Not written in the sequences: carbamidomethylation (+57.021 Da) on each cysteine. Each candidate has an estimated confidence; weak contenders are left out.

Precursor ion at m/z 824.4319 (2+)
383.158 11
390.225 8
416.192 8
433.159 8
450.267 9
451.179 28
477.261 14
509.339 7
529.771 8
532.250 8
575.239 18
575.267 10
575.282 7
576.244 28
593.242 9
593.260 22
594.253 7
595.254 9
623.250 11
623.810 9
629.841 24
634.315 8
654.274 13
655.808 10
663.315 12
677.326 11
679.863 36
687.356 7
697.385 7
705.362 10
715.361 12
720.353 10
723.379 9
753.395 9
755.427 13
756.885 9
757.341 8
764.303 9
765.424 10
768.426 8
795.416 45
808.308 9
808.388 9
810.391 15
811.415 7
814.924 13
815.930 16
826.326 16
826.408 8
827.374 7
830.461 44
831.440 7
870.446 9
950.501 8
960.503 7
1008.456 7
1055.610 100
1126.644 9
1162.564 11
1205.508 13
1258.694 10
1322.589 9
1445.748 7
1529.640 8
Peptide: AAFTSDPKPTIEVSGK
Estimated confidence: medium, 80%
Other possibilities: none
Observed mass: 1646.849 Da
Assigned peaks:
383.158 11 unknown
390.225 8 unknown
416.192 8 unknown
433.159 8 unknown
450.267 9 unknown
451.179 28 internal-FTSD
477.261 14 unknown
509.339 7 unknown
529.771 8 unknown
532.250 8 unknown
575.239 18 unknown
575.267 10 unknown
575.282 7 unknown
576.244 28 unknown
593.242 9 unknown
593.260 22 b_6
594.253 7 unknown
595.254 9 unknown
623.250 11 unknown
623.810 9 unknown
629.841 24 unknown
634.315 8 unknown
654.274 13 unknown
655.808 10 unknown
663.315 12 unknown
677.326 11 unknown
679.863 36 y_13++
687.356 7 unknown
697.385 7 unknown
705.362 10 unknown
715.361 12 unknown
720.353 10 unknown
723.379 9 unknown
753.395 9 y_14++
755.427 13 unknown
756.885 9 unknown
757.341 8 unknown
764.303 9 unknown
765.424 10 unknown
768.426 8 unknown
795.416 45 unknown
808.308 9 unknown
808.388 9 unknown
810.391 15 unknown
811.415 7 unknown
814.924 13 unknown
815.930 16 unknown
826.326 16 unknown
826.408 8 unknown
827.374 7 unknown
830.461 44 y_8
831.440 7 unknown
870.446 9 unknown
950.501 8 unknown
960.503 7 unknown
1008.456 7 unknown
1055.610 100 y_10
1126.644 9 unknown
1162.564 11 unknown
1205.508 13 unknown
1258.694 10 unknown
1322.589 9 unknown
1445.748 7 unknown
1529.640 8 unknown

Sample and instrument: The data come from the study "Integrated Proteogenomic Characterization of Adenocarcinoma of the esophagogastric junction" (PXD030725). Derived from Homo sapiens. Conditions of this sample: material: esophagogastric junction tissue. Cleavage enzyme: trypsin. The mass spectrometer used for acquisition was autoflex.